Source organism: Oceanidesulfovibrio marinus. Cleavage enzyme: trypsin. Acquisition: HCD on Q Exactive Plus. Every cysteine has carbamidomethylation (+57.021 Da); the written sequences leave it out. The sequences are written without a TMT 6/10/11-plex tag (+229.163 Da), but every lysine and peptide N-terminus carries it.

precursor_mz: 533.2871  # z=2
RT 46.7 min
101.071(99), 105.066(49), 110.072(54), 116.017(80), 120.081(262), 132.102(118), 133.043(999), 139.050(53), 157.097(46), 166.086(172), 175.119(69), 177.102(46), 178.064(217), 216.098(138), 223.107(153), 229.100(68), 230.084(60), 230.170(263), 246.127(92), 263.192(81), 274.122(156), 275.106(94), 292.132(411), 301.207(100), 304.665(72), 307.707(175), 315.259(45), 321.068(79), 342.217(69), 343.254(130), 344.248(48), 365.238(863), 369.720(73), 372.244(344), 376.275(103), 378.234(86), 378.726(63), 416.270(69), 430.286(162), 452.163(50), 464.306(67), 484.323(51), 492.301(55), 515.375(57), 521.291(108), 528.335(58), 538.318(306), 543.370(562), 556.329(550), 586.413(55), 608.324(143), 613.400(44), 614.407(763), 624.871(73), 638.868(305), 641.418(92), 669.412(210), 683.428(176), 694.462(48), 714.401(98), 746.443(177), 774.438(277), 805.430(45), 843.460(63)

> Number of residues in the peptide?
Length: 7 residues.

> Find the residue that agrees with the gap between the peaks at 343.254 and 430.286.
The peaks are 87.032 apart, matching serine (S) with residue mass 87.032.

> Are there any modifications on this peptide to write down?
None to report.

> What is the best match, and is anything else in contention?
ISLACCL 0.99

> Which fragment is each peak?
y1 132.102
imm C(cam) 133.043
intact tag 230.170
y2-18 274.122
y2 292.132
a1 315.259
b1 343.254
b2 430.286
y3 452.163
a3 515.375
b3 543.370
a4 586.413
b4 614.407
a5 746.443
b5 774.438

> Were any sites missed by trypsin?
None present.

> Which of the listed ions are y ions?
y1, y2 and y3.